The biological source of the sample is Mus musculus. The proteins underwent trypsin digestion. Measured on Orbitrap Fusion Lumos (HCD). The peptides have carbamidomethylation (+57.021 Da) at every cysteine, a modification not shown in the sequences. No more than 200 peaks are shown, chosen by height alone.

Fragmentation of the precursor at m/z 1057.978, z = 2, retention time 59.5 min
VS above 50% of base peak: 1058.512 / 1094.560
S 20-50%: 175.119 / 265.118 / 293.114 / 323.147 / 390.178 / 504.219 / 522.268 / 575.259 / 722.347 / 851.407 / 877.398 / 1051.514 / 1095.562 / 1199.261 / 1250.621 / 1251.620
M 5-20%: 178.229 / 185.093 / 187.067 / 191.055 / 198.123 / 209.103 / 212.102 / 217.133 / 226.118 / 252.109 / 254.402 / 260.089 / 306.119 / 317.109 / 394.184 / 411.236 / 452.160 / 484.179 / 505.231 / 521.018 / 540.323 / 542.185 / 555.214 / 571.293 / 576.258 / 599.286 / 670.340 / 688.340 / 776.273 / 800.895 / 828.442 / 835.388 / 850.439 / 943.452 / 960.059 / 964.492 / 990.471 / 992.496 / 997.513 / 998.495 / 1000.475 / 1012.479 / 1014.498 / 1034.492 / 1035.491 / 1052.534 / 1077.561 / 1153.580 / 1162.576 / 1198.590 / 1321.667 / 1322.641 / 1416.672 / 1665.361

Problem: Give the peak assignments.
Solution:
  390.178 y3 +HAY
  504.219 y4 +N
  575.259 y5 +A
  688.340 y6 +I
  851.407 y7 +Y
  964.492 y8 +L
  1051.514 y9 +S
  1250.621 y11 +AQ
  1321.667 y12 +A
  293.114 b2 +YE
  1034.492 y9-NH3
  265.118 a2
  260.089 internal SGD
  317.109 internal GSGD
  323.147 internal ANH
  394.184 internal ANHA
  576.258 y5 13C
  1035.491 y9-NH3 13C
  1251.620 y11 13C

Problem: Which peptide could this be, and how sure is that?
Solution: YEGSGDGGAAAQSLYIANHAY
ID confidence: very strong
Other contenders: -

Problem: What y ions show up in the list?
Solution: y3, y4, y5, y6, y7, y8, y9, y11 and y12.

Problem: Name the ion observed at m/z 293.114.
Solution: The ion b2 gives the peak at m/z 293.114; it corresponds to the first 2 residues (YE), charge 1+.

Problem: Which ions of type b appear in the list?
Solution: b2.